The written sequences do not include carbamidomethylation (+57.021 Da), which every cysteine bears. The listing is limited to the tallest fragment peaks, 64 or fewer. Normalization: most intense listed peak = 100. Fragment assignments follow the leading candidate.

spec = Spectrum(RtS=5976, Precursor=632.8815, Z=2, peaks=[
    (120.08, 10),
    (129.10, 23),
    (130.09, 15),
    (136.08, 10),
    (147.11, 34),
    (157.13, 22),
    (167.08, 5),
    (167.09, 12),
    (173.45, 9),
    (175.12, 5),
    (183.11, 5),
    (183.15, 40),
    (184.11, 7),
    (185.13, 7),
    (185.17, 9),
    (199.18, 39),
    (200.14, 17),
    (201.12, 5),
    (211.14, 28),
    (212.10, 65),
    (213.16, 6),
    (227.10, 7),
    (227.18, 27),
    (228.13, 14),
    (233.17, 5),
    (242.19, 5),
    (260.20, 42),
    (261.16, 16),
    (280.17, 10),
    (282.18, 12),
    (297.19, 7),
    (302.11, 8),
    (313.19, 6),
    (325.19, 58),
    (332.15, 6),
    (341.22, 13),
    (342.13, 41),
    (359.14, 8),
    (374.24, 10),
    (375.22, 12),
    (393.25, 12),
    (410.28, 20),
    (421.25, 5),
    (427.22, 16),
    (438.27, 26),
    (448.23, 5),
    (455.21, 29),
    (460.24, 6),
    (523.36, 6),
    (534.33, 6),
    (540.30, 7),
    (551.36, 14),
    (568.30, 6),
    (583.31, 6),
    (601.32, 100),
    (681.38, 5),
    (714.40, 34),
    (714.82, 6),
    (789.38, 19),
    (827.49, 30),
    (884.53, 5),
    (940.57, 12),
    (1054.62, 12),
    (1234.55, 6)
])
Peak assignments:
| m/z | ion |
|---|---|
| 147.11 | y(1) +K |
| 260.20 | y(2) +I |
| 375.22 | y(3) +D |
| 601.32 | y(5) +PE |
| 714.40 | y(6) +L |
| 827.49 | y(7) +L |
| 940.57 | y(8) +I |
| 1054.62 | y(9) +N |
| 211.14 | b(2) +LP |
| 325.19 | b(3) +N |
| 438.27 | b(4) +I |
| 551.36 | b(5) +L |
| 129.10 | y(1)-H2O |
| 130.09 | y(1)-NH3 |
| 242.19 | y(2)-H2O |
| 583.31 | y(5)-H2O |
| 421.25 | b(4)-NH3 |
| 534.33 | b(5)-NH3 |
| 183.15 | a(2) |
| 297.19 | a(3) |
| 410.28 | a(4) |
| 523.36 | a(5) |
| 184.11 | internal PN-CO |
| 199.18 | internal IL-CO |
| 200.14 | internal NI-CO |
| 212.10 | internal PN |
| 227.10 | internal PE |
| 227.18 | internal IL |
| 228.13 | internal NI |
| 341.22 | internal NIL |
| 342.13 | internal PED |
| 455.21 | internal LPED |
Proposed sequence: LPNILLPEDIK
ID confidence: high, 99%
Formula: C59H101N13O17 | Precursor mass error: +3.6 ppm | Backbone bonds with an ion: 8 of 10 | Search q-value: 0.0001 | Source protein: Glycerol-3-phosphate dehydrogenase [NAD(P)+] (gpsA, Q8RF18) | Location: 50-60 | Species: Fusobacterium nucleatum | Precursor neutral mass: 1263.748 Da

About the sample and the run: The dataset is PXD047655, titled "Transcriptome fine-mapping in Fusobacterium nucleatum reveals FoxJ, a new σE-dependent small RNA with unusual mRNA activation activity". The sample was obtained from Fusobacterium nucleatum subsp. nucleatum ATCC 23726. Experimental condition: strain: ATCC 23726; material: cells; genome: NZ_CP028109.1. The peptides come from proteins digested with trypsin. The spectra come from Orbitrap Fusion, and fragmentation was by HCD.